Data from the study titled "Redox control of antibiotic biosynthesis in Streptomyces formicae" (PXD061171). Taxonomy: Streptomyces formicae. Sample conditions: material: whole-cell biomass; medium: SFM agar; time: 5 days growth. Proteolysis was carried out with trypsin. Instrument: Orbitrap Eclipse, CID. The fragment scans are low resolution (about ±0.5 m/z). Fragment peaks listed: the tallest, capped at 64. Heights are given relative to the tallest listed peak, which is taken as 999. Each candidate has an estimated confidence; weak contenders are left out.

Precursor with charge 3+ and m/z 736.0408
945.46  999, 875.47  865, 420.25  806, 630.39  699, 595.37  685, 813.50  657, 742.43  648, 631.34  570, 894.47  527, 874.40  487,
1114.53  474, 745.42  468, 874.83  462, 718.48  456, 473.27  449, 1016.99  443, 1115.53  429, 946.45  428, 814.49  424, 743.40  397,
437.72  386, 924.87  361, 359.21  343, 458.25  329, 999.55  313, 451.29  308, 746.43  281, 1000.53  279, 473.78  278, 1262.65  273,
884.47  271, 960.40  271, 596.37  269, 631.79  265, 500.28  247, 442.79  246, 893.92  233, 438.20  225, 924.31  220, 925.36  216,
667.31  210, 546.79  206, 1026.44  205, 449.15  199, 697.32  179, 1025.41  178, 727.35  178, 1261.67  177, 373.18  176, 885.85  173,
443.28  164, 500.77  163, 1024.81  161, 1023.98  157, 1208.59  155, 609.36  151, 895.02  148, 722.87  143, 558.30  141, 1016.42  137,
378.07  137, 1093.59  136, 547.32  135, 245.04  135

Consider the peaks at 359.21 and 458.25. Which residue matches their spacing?
It works out to 99.04, which fits valine (V) (residue mass 99.07).

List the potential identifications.
[+304.2071]-DPLDEAFDDAAFHVALR
P(correct): 99%
Could also be: none

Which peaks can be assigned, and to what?
945.46 is b6, 420.25 is b1, 630.39 is b3, 595.37 is y5, 813.50 is y7, 742.43 is y6, 874.40 is b5, 1114.53 is y10, 745.42 is b4, 874.83 is b13++, 1016.99 is b16++, 946.45 is b6 iso1, 814.49 is y7 iso1, 743.40 is y6 iso1, 924.87 is b14++, 359.21 is y3, 458.25 is y4, 999.55 is y9, 746.43 is b4 iso1, 884.47 is y8, 960.40 is b15++, 596.37 is y5 iso1, 631.79 is y11++, 500.28 is y9++, 442.79 is y8++, 893.92 is y16++, 667.31 is y12++, 546.79 is b7++, 697.32 is b10++, 727.35 is b4-H2O, 1261.67 is y11

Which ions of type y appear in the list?
y3, y4, y5, y6, y7, y8, y9, y10, y11, y12 and y16.

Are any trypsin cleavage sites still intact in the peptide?
Missed cleavages: none.

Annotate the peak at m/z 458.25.
The peak at m/z 458.25 is the ion y4, which here means the last 4 residues (VALR), charge 1+.

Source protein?
Formamidopyrimidine-DNA glycosylase (mutM, A0A291QGN8), residues 142 to 158.